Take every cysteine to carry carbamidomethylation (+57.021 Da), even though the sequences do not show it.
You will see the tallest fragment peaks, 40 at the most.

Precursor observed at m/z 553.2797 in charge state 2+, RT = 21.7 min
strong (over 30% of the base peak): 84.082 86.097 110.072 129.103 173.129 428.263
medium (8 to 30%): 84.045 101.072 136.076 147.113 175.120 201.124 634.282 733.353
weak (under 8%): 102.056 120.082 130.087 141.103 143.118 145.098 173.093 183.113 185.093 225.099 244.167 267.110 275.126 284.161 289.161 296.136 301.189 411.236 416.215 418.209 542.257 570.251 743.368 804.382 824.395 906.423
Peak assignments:
| m/z | ion |
|---|---|
| 84.045 | imm(E-H2O) |
| 86.097 | imm(L/I) |
| 102.056 | imm(E) |
| 173.129 | a2 |
| 175.120 | y1 |
| 183.113 | b2-H2O |
| 201.124 | b2 |
| 284.161 | b3-H2O |
| 289.161 | y2 |
| 418.209 | y3 |
| 634.282 | y5 |
| 733.353 | y6 |
| 804.382 | y7 |
Assignment: LSTAVTDENR
P(correct): 99%
Alternatives: none
Mods: none | Intensity explained: 30%

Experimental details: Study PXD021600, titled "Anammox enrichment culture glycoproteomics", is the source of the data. Organisms in this study: Candidatus Kuenenia stuttgartensis and Candidatus Brocadia sapporoensis. Cleavage enzyme: trypsin. Fragment spectra were generated by HCD and measured on Q Exactive.